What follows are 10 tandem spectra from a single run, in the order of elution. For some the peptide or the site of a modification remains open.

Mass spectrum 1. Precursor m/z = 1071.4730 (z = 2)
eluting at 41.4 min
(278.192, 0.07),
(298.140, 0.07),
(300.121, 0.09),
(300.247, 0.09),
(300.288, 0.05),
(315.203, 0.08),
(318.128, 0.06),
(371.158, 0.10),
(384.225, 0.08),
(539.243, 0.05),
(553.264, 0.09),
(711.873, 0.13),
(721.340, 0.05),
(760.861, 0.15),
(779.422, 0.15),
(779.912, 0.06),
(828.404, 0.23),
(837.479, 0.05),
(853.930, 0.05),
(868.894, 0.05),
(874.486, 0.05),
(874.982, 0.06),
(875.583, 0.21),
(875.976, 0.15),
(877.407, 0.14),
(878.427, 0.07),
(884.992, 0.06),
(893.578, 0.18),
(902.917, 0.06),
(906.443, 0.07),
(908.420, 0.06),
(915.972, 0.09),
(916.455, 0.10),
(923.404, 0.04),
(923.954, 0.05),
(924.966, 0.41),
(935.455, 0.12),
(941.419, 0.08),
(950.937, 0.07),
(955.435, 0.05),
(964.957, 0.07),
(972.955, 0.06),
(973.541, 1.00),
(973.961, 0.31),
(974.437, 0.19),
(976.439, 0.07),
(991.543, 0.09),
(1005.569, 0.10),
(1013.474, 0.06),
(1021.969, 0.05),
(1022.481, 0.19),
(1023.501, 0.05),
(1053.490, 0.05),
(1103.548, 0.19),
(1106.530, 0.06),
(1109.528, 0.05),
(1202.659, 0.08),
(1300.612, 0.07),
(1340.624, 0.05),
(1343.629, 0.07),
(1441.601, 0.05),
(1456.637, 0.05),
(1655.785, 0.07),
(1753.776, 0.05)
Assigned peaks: 298.140 = int PAE | 300.121 = b(3)-H2O | 315.203 = y(3) | 318.128 = b(3) | 371.158 = b(4)-H2O | 384.225 = y(4)-H3PO4 | 539.243 = b(6)-H2O | 721.340 = y(6)-H2O | 828.404 = y(16)-H3PO4(2+) | 837.479 = y(8)-H3PO4 | 868.894 = y(16)-NH3(2+) | 877.407 = y(16)(2+) | 935.455 = y(8) | 941.419 = b(10)-H3PO4 | 1005.569 = y(10)-H3PO4 | 1022.481 = prec-H3PO4(2+) | 1103.548 = y(10) | 1109.528 = b(12)-H3PO4 | 1456.637 = y(13) | 1655.785 = y(16)-H3PO4 | 1753.776 = y(16)
Potential peptides:
1. SETAPAETAT(ph)PAPVEKS(ph)PAK, 70%
2. SETAPAET(ph)ATPAPVEKS(ph)PAK, 15%
Source protein: Histone H1.5 (H1-5, P16401); Species: Homo sapiens

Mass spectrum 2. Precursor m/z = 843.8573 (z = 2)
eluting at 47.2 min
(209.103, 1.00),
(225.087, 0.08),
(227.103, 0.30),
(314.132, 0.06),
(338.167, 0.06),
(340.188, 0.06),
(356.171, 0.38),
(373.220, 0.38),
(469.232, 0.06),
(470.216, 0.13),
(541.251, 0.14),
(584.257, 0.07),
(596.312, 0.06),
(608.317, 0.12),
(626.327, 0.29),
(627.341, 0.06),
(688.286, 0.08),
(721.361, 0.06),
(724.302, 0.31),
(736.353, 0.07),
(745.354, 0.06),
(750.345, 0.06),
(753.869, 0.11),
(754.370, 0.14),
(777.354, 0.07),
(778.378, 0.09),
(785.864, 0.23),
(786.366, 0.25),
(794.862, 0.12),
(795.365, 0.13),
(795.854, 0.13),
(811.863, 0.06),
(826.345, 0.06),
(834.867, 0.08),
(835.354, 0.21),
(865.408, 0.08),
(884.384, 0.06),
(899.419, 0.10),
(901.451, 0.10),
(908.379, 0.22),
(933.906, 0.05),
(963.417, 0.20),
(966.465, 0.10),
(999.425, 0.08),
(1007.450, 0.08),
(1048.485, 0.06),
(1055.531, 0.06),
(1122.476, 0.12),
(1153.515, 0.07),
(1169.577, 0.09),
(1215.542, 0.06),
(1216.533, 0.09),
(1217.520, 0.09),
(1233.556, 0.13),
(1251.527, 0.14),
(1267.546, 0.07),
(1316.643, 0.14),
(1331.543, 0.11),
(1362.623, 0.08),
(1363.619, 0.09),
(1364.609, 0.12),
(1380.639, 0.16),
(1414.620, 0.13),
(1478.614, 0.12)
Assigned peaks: 209.103 = b(2) | 356.171 = b(3) | 373.220 = y(3) | 470.216 = b(4) | 541.251 = b(5) | 626.327 = y(6)-H3PO4 | 688.286 = b(6) | 724.302 = y(6) | 794.862 = prec-H3PO4(2+) | 795.365 = prec-H3PO4(2+) M+1 | 811.863 = prec-CH4SO(2+) | 835.354 = b(7) | 899.419 = b(8)-CH4SO | 901.451 = y(8)-H3PO4 | 963.417 = b(8) | 999.425 = y(8) | 1048.485 = y(9)-H3PO4 | 1267.546 = y(11)-CH4SO | 1331.543 = y(11) | 1380.639 = y(12)-H3PO4 | 1414.620 = b(13)-H3PO4 | 1478.614 = y(12)
Potential peptides:
1. AHFNAM(ox)FQPSS(ph)PTR, 95%
Mods: oxidation on M6 and phosphorylation on S11; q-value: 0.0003; Source protein: General transcription factor 3C polypeptide 2 (GTF3C2, Q8WUA4); Species: Homo sapiens

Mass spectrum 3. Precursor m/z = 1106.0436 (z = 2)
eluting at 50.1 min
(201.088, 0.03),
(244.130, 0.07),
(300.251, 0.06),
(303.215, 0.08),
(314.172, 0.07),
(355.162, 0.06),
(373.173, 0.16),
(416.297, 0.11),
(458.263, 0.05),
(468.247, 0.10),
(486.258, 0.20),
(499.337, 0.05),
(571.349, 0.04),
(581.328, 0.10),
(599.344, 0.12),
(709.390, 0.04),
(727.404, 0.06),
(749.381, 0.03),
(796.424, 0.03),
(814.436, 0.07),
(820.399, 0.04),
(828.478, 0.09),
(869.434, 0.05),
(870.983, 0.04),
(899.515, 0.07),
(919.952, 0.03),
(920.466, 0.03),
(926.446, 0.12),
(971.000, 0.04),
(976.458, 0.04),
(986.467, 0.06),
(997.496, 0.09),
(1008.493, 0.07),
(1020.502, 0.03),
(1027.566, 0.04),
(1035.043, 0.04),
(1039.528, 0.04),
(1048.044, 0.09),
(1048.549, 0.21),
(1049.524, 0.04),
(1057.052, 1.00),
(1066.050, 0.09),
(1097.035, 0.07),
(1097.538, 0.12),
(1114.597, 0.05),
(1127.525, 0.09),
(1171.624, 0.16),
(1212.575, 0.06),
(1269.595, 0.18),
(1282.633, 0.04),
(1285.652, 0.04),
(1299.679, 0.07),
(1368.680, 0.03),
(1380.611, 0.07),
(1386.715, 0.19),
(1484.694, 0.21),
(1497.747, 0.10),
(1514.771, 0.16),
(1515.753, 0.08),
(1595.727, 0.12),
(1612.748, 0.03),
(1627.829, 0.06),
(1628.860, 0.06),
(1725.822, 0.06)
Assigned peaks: 201.088 = int AE | 244.130 = b(3) | 303.215 = y(2) | 314.172 = int AEL | 355.162 = b(4)-H2O | 373.173 = b(4) | 416.297 = y(3) | 458.263 = a(5) | 468.247 = b(5)-H2O | 486.258 = b(5) | 499.337 = y(4)-H3PO4 | 571.349 = a(6) | 581.328 = b(6)-H2O | 599.344 = b(6) | 709.390 = b(7)-H2O | 727.404 = b(7) | 796.424 = b(8)-H2O | 814.436 = b(8) | 828.478 = y(8)-H3PO4 | 869.434 = y(7) | 870.983 = y(17)-H3PO4(2+) | 899.515 = y(9)-H3PO4 | 919.952 = y(17)(2+) | 926.446 = y(8) | 971.000 = y(19)-H3PO4(2+) | 997.496 = y(9) | 1027.566 = y(10)-H3PO4 | 1057.052 = prec-H3PO4(2+) | 1097.035 = prec-H2O(2+) | 1097.538 = prec-NH3(2+) | 1114.597 = y(11)-H3PO4 | 1171.624 = y(12)-H3PO4 | 1212.575 = y(11) | 1269.595 = y(12) | 1285.652 = b(13) | 1299.679 = y(13)-H3PO4 | 1380.611 = y(13)-NH3 | 1386.715 = y(14)-H3PO4 | 1484.694 = y(14) | 1514.771 = y(15)-H3PO4 | 1595.727 = y(15)-NH3 | 1612.748 = y(15) | 1627.829 = y(16)-H3PO4 | 1725.822 = y(16)
Potential peptides:
1. TAAELLQSQGSQAGGSQT(ph)LKR, 80%
2. TAAELLQSQGSQAGGS(ph)QTLKR, 20%
Source protein: Septin-6 (SEPTIN6, Q14141); Species: Homo sapiens

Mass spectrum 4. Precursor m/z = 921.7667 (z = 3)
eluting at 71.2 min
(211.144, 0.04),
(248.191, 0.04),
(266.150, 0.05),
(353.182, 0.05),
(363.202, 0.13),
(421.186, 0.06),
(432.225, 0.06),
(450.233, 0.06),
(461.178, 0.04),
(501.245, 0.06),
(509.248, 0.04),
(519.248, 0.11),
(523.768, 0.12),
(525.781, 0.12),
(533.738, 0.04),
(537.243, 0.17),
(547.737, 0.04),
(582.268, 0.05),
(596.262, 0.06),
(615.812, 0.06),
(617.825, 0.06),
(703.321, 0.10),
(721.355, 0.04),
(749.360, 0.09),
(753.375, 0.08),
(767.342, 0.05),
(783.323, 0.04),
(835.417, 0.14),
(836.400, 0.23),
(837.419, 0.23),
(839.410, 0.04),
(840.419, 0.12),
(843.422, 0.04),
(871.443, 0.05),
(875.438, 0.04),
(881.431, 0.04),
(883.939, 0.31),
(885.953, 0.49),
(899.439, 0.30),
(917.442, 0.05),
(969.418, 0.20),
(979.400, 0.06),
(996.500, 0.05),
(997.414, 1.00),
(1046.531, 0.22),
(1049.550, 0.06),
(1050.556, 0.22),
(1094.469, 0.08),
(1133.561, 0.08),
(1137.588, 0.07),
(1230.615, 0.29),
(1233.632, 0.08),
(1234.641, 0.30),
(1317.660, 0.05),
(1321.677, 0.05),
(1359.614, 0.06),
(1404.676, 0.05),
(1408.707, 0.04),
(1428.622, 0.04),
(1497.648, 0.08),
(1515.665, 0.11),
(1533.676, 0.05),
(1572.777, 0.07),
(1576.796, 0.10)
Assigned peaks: 211.144 = int PL | 266.150 = int PPA | 353.182 = int PPAS | 363.202 = int PPPA | 421.186 = y(4) | 450.233 = int PPPAS | 461.178 = int PS(ph)PV | 509.248 = a(6) | 523.768 = y(11)(2+) | 537.243 = b(6) | 547.737 = b(11)(2+) | 596.262 = b(12)(2+) | 615.812 = y(13)(2+) | 703.321 = b(8)-H3PO4 | 749.360 = y(8) | 767.342 = b(16)(2+) | 835.417 = y(18)(2+) | 836.400 = y(9) | 875.438 = y(19)-NH3(2+) | 883.939 = y(19)(2+) | 899.439 = b(10)-H3PO4 | 969.418 = a(10) | 979.400 = b(10)-H2O | 996.500 = b(11)-H3PO4 | 997.414 = b(10) | 1046.531 = y(11) | 1094.469 = b(11) | 1133.561 = y(12) | 1230.615 = y(13) | 1317.660 = y(14) | 1359.614 = b(14) | 1404.676 = y(15) | 1428.622 = b(15)-H2O | 1515.665 = b(16)-H2O | 1533.676 = b(16) | 1572.777 = y(17)
Potential peptides:
1. GGPTSHPS(ph)PVPPPASSPSPLSGSALC(cam)GGK, 90%
Mods: phosphorylation on S8 and carbamidomethylation on C26; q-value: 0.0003; Source protein: Transcription initiation factor TFIID subunit 6 (TAF6, P49848); Species: Homo sapiens

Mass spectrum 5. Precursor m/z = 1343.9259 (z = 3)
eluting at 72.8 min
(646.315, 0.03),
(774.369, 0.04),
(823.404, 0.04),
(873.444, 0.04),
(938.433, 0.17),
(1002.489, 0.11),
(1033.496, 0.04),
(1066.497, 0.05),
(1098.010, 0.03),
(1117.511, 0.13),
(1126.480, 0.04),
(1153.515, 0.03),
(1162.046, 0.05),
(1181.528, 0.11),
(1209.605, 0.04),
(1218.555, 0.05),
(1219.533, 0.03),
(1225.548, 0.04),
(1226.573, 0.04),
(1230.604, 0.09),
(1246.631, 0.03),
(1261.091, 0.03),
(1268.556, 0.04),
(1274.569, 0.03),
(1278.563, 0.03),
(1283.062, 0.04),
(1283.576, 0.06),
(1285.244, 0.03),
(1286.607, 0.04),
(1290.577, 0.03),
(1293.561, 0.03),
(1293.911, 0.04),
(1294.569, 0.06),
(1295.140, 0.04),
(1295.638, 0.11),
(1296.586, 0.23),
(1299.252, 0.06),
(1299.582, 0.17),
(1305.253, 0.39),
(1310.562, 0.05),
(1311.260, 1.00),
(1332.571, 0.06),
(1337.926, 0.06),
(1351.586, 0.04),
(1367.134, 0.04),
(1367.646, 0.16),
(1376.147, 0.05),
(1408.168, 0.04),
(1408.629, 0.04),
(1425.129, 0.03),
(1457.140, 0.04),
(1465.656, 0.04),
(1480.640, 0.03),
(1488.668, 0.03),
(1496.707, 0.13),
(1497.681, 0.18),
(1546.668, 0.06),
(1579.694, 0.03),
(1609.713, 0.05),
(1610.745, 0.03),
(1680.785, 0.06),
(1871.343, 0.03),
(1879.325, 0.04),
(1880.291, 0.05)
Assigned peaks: 646.315 = y(5) | 774.369 = y(6) | 823.404 = b(7) | 873.444 = y(7) | 938.433 = b(8) | 1002.489 = y(8) | 1033.496 = y(17)(2+) | 1066.497 = b(10) | 1098.010 = y(18)(2+) | 1117.511 = y(9) | 1126.480 = b(20)-H3PO4(2+) | 1162.046 = y(19)(2+) | 1181.528 = b(11) | 1218.555 = b(22)-H3PO4(2+) | 1226.573 = y(20)(2+) | 1230.604 = y(10) | 1261.091 = y(21)-H3PO4(2+) | 1283.062 = b(23)-H3PO4(2+) | 1310.562 = b(12) | 1311.260 = prec-H3PO4(3+) | 1337.926 = prec-H2O(3+) | 1351.586 = b(24)-H3PO4(2+) | 1367.646 = y(11) | 1376.147 = y(23)-H3PO4(2+) | 1408.168 = b(25)-H3PO4(2+) | 1425.129 = y(23)(2+) | 1457.140 = b(25)(2+) | 1465.656 = b(26)-H3PO4(2+) | 1480.640 = b(14)-H3PO4 | 1496.707 = y(12) | 1497.681 = y(26)-H3PO4(2+) | 1546.668 = y(26)(2+) | 1579.694 = b(28)-H3PO4(2+) | 1879.325 = b(33)-H3PO4(2+)
Potential peptides:
1. KELNSNHDGADETS(ph)EKEQQEAIEHIDEVQNEIDR, 90%
2. KELNSNHDGADET(ph)SEKEQQEAIEHIDEVQNEIDR, 10%
Mods: phosphorylation on S14; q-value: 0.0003; Source protein: Isoform 2 of Protein SET (SET, Q01105-2); Species: Homo sapiens

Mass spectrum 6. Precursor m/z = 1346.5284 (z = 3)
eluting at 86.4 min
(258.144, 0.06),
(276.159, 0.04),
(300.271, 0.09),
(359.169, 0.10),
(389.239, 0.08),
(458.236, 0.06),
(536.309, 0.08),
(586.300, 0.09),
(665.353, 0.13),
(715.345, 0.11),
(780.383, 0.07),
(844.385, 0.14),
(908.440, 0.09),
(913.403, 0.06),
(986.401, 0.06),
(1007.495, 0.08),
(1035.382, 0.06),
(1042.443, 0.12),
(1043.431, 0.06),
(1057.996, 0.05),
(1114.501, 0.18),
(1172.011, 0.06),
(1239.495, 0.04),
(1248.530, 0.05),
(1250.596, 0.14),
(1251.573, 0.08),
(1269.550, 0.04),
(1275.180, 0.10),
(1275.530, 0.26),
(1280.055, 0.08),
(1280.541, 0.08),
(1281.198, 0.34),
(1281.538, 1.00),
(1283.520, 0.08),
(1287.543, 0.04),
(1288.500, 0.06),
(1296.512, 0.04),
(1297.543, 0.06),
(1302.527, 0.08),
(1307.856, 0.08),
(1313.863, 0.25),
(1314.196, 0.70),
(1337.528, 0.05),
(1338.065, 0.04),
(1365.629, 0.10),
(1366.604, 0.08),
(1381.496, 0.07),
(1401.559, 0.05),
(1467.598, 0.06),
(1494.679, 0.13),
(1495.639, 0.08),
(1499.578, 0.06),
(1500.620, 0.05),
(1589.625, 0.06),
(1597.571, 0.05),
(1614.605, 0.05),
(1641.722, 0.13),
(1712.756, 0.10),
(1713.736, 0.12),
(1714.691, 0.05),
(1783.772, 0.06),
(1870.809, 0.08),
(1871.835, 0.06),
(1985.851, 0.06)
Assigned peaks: 258.144 = y(2)-H2O | 276.159 = y(2) | 359.169 = b(3) | 389.239 = y(3) | 458.236 = b(4) | 536.309 = y(4) | 586.300 = b(5) | 665.353 = y(5) | 715.345 = b(6) | 780.383 = y(6) | 844.385 = b(7) | 908.440 = y(7) | 913.403 = b(8)-H3PO4 | 1007.495 = y(8) | 1035.382 = b(18)-H3PO4(2+) | 1042.443 = b(9)-H3PO4 | 1114.501 = y(19)(2+) | 1172.011 = y(20)(2+) | 1250.596 = y(10) | 1280.055 = y(22)(2+) | 1313.863 = prec-H3PO4(3+) | 1314.196 = prec-H3PO4(3+) M+1 | 1365.629 = y(11) | 1381.496 = b(12)-H3PO4 | 1494.679 = y(12) | 1597.571 = y(27)(2+) | 1641.722 = y(13) | 1712.756 = y(14) | 1783.772 = y(15) | 1870.809 = y(16) | 1985.851 = y(17)
Potential peptides:
1. RSDVQEES(ph)EGS(ph)DTDDNKDSAAFEDNEVQDEFLEK, 98%
Mods: phosphorylation on S8 and phosphorylation on S11; Source protein: Tyrosine-protein kinase BAZ1B (BAZ1B, Q9UIG0); Species: Homo sapiens

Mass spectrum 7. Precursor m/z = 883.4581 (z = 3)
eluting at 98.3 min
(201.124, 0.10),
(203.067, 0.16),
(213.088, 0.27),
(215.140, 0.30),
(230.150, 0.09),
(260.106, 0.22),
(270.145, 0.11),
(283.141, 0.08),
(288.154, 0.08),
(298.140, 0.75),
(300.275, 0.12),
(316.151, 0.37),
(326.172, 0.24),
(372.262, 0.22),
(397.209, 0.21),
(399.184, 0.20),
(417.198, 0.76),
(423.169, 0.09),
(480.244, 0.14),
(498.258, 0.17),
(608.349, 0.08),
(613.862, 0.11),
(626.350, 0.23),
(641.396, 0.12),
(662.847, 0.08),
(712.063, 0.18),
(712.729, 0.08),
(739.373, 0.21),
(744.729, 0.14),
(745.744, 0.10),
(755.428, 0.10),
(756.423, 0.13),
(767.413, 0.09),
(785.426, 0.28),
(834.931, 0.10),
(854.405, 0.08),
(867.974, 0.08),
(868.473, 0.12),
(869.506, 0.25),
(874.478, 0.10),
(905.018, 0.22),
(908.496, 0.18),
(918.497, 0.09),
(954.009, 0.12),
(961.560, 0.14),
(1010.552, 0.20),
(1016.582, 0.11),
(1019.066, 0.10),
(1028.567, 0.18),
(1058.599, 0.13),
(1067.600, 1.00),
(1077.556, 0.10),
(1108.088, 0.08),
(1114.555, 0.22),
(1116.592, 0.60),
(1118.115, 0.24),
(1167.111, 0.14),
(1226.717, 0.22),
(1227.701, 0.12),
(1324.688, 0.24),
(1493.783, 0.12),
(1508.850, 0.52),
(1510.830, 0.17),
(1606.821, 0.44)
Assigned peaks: 201.124 = int SI | 203.067 = b(2) | 213.088 = int PD | 215.140 = int IT | 230.150 = int TK | 283.141 = int PGQ | 288.154 = a(3) | 298.140 = b(3)-H2O | 316.151 = b(3) | 326.172 = int PDI | 372.262 = y(3) | 397.209 = int PDIA | 399.184 = b(4)-H2O | 417.198 = b(4) | 498.258 = int PDIAT | 613.862 = y(11)-H3PO4(2+) | 626.350 = int PDIATK | 641.396 = y(6)-H3PO4 | 662.847 = b(13)(2+) | 739.373 = y(6) | 756.423 = y(7)-H3PO4 | 854.405 = y(7) | 867.974 = y(15)(2+) | 868.473 = y(15)(2+) M+1 | 869.506 = y(8)-H3PO4 | 905.018 = y(17)-H3PO4(2+) | 918.497 = y(16)(2+) | 954.009 = y(17)(2+) | 961.560 = y(18)-H3PO4(2+) | 1010.552 = y(18)(2+) | 1016.582 = y(9)-H3PO4 | 1019.066 = y(19)-H3PO4(2+) | 1067.600 = y(20)-H3PO4(2+) | 1108.088 = y(20)-NH3(2+) | 1114.555 = y(9) | 1116.592 = y(20)(2+) | 1118.115 = y(21)-H3PO4(2+) | 1167.111 = y(21)(2+) | 1226.717 = y(11)-H3PO4 | 1324.688 = b(13) | 1508.850 = y(14)-H3PO4 | 1606.821 = y(14)
Potential peptides:
1. DSITPDIATKPGQPLFLDSIS(ph)PKK, 85%
2. DSITPDIATKPGQPLFLDS(ph)ISPKK, 10%
Mods: phosphorylation on S21; Source protein: Zinc finger protein 800 (ZNF800, Q2TB10); Species: Homo sapiens

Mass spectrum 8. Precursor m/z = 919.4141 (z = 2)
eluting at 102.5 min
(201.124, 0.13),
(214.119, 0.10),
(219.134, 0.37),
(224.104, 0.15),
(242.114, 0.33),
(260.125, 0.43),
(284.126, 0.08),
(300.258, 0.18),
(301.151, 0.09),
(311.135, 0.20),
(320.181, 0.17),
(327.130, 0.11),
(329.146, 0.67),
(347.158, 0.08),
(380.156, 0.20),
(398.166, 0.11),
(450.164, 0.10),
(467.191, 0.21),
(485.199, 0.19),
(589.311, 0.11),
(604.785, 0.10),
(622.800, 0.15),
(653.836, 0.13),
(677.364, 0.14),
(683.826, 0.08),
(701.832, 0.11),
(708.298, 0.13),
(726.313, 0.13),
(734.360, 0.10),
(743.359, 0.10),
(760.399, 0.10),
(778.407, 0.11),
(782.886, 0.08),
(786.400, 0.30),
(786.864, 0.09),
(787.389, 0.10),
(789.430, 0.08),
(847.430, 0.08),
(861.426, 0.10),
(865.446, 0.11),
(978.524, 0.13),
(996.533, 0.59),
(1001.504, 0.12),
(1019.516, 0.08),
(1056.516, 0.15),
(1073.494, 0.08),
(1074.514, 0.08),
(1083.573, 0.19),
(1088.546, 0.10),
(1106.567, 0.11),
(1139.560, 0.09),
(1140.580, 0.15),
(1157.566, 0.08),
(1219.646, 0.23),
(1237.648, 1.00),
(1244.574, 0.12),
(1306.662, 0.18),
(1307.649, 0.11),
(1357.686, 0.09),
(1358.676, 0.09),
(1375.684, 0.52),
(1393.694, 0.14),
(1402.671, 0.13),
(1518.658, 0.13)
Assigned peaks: 201.124 = y(2)-H2O | 219.134 = y(2) | 242.114 = b(3)-H2O | 260.125 = b(3) | 320.181 = y(3) | 329.146 = b(4)-H2O | 347.158 = b(4) | 589.311 = int PGSPLH | 653.836 = y(13)-H3PO4(2+) | 677.364 = int PLHSLE | 786.400 = y(7) | 978.524 = y(9)-H2O | 996.533 = y(9) | 1083.573 = y(10) | 1140.580 = y(11) | 1219.646 = y(12)-H2O | 1237.648 = y(12) | 1306.662 = y(13)-H3PO4 | 1393.694 = y(14)-H3PO4 | 1518.658 = b(15)
Potential peptides:
1. SATSSS(ph)PGSPLHSLETSL, 90%
Mods: phosphorylation on S6

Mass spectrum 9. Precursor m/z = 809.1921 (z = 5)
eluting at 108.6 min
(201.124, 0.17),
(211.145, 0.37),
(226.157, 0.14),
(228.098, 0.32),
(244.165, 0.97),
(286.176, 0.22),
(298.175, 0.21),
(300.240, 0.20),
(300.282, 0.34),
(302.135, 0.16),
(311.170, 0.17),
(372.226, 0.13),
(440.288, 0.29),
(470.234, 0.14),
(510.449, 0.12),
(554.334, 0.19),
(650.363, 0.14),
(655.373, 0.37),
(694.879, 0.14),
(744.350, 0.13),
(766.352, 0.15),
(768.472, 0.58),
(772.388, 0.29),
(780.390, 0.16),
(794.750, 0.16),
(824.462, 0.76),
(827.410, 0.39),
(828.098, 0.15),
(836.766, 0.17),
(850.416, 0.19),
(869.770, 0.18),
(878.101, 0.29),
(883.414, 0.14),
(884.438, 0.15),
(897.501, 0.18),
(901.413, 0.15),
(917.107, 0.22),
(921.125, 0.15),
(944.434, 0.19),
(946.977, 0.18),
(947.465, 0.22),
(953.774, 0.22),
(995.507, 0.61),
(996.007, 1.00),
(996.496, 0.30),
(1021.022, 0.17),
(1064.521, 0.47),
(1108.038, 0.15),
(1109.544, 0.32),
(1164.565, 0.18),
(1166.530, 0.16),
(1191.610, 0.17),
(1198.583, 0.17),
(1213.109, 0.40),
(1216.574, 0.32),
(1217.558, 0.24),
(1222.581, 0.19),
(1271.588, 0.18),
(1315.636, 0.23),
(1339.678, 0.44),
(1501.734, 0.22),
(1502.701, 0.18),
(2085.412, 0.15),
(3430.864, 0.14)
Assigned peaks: 226.157 = y(2)-H2O | 244.165 = y(2) | 286.176 = b(3) | 298.175 = int PLS | 302.135 = int VSD | 311.170 = int NPV | 372.226 = int VKGS | 440.288 = y(4) | 470.234 = b(5)-H2O | 554.334 = y(5) | 655.373 = y(6) | 768.472 = y(7) | 897.501 = y(8) | 946.977 = y(17)(2+) | 995.507 = y(18)(2+) | 996.007 = y(18)(2+) M+1 | 1222.581 = y(22)(2+) | 1315.636 = b(13) | 1339.678 = y(12) | 1501.734 = b(15)
Potential peptides:
1. SVVSDLEADDVKGSVPLSSS(ph)PPATHFPDETEITNPVPK, 50%
2. SVVSDLEADDVKGSVPLS(ph)SSPPATHFPDETEITNPVPK, 20%
3. SVVSDLEADDVKGSVPLSS(ph)SPPATHFPDETEITNPVPK, 15%
4. other, 15%
Source protein: DNA topoisomerase 2-alpha (TOP2A, P11388); Species: Homo sapiens

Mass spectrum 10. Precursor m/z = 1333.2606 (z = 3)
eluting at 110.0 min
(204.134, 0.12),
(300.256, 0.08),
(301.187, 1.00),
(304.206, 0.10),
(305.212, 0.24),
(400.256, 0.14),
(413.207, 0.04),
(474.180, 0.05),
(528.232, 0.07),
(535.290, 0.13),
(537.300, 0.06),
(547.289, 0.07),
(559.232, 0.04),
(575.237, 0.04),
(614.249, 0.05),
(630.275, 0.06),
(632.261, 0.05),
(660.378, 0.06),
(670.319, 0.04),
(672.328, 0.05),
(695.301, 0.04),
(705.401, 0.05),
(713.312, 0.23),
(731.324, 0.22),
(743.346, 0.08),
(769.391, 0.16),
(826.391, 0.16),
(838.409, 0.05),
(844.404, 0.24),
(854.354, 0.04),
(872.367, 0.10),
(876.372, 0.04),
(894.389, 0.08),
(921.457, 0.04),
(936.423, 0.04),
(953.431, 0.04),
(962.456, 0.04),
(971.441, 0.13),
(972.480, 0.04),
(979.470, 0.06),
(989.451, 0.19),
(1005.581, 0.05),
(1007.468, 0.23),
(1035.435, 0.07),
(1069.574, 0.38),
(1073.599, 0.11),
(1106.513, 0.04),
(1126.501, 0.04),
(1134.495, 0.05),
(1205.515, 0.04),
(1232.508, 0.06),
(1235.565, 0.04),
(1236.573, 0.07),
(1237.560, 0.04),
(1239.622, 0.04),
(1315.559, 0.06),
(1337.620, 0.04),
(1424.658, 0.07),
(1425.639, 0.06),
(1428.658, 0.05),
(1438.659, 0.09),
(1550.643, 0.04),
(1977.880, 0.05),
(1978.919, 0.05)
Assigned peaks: 204.134 = y(2) | 301.187 = y(3) | 400.256 = y(4) | 413.207 = int PSVE | 474.180 = b(5) | 528.232 = int PSVED | 535.290 = y(10)(2+) | 547.289 = y(5) | 575.237 = b(6) | 614.249 = b(7)-H2O | 632.261 = b(7) | 660.378 = y(6) | 713.312 = b(8)-H2O | 731.324 = b(8) | 826.391 = b(9)-H2O | 844.404 = b(9) | 979.470 = a(10) | 989.451 = b(10)-H2O | 1005.581 = y(10)-CH4SO | 1007.468 = b(10) | 1069.574 = y(10) | 1236.573 = y(11) | 1337.620 = y(12) | 1424.658 = y(13) | 1977.880 = b(19)
Potential peptides:
1. TAGEDTGVIYPSVEDSQEVC(cam)TTSFSTS(ph)PPSQLM(ox)VPGK, 90%
Mods: carbamidomethylation on C20, phosphorylation on S27 and oxidation on M33; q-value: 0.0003

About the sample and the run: The sample was taken from Homo sapiens. Sample conditions: strain: Jurkat (CD22BBz CAR clone) co-incubated with NALM6; material: cells; time: 15 min co-incubation; extract: phosphopeptides (TiO2 and Fe-NTA enrichment); fraction: high pH fraction 5. Digest: trypsin. Run on Q Exactive HF-X, fragmented with HCD.